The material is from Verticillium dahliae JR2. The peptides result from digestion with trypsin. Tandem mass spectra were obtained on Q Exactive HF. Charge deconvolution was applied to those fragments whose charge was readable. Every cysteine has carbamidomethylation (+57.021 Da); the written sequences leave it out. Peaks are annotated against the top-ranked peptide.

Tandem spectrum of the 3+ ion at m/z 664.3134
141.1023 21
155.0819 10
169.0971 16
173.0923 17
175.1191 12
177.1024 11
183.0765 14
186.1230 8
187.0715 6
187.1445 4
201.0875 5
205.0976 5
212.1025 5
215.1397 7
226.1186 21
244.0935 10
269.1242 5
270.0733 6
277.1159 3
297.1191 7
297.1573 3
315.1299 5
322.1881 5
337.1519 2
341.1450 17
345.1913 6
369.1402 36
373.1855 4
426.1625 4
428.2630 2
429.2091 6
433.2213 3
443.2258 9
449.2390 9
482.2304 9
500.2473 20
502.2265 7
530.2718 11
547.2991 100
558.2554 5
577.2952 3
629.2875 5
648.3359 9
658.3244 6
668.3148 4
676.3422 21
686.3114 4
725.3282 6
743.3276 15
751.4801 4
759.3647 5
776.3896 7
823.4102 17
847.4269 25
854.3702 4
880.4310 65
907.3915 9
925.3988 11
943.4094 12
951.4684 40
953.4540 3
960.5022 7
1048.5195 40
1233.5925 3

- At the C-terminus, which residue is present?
  Arginine, i.e. R.

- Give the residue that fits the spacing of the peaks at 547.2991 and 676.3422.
  Gap of 129.0431 observed, consistent with residue mass 129.0426 for glutamate (E).

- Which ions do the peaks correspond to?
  [(175.12, "y1 +R"), (322.19, "y2 +F"), (547.30, "y4 +PQ"), (676.34, "y5 +E"), (823.41, "y6 +F"), (880.43, "y7 +G"), (951.47, "y8 +A"), (1048.52, "y9 +P"), (1233.59, "y12 +GGA"), (201.09, "b2 +EA"), (315.13, "b4 +GG"), (629.29, "b7 +EGK"), (943.41, "b11"), (433.22, "y3-NH3"), (530.27, "y4-NH3"), (658.32, "y5-H2O"), (183.08, "b2-H2O"), (297.12, "b4-H2O"), (426.16, "b5-H2O"), (854.37, "b10-H2O"), (925.40, "b11-H2O"), (173.09, "a2"), (141.10, "internal AP-CO"), (169.10, "internal AP"), (177.10, "internal GF-CO"), (186.12, "internal GK"), (187.07, "internal GE"), (205.10, "internal GF"), (226.12, "internal PQ"), (244.09, "internal GGE"), (277.12, "internal FE"), (297.16, "internal GAPA"), (373.19, "internal PQF"), (502.23, "internal FEPQ")]

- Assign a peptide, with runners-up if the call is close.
  EAGGEGKEGGAPAGFEPQFR
How sure: 99%

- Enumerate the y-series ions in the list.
  y1, y2, y4, y5, y6, y7, y8, y9 and y12.

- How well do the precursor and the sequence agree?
  Referenced to the computed m/z of 664.3133, the error is +0.2 ppm.